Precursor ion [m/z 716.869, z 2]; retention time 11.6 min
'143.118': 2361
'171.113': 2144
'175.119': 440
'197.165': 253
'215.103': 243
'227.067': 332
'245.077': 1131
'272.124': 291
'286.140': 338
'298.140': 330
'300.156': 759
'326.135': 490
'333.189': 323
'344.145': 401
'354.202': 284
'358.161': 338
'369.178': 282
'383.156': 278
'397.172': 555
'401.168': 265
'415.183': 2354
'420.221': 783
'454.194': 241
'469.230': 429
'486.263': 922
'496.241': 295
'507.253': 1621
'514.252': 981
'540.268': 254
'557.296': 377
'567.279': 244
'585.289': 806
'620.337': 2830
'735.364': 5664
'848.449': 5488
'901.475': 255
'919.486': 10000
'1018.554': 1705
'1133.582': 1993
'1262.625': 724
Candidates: {"GLEDVAIDLSSSAR": "almost certain, 99%"}
Explained intensity: 92%; Backbone bonds with an ion: 11 of 13; Protein match: Visual system homeobox 1 (VSX1, Q9NZR4); Position in protein: 320-333
Peaks accounted for: y1+ = 175.119 | y3+ = 333.189 | y4+ = 420.221 | y5+ = 507.253 | y6+ = 620.337 | y7+ = 735.364 | y8+ = 848.449 | y9+ = 919.486 | y10+ = 1018.554 | y11+ = 1133.582 | y12+ = 1262.625 | b2+ = 171.113 | b3+ = 300.156 | b4+ = 415.183 | b5+ = 514.252 | b6+ = 585.289 | y9-H2O+ = 901.475 | b4-H2O+ = 397.172 | b5-H2O+ = 496.241 | b6-H2O+ = 567.279 | a2+ = 143.118 | a6+ = 557.296 | int DV = 215.103 | int ED-H2O = 227.067 | int ED = 245.077 | int DVA = 286.140 | int EDV-H2O = 326.135 | int EDV = 344.145 | int LED = 358.161

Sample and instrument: Source organism: Homo sapiens. The spectra were recorded with HCD fragmentation.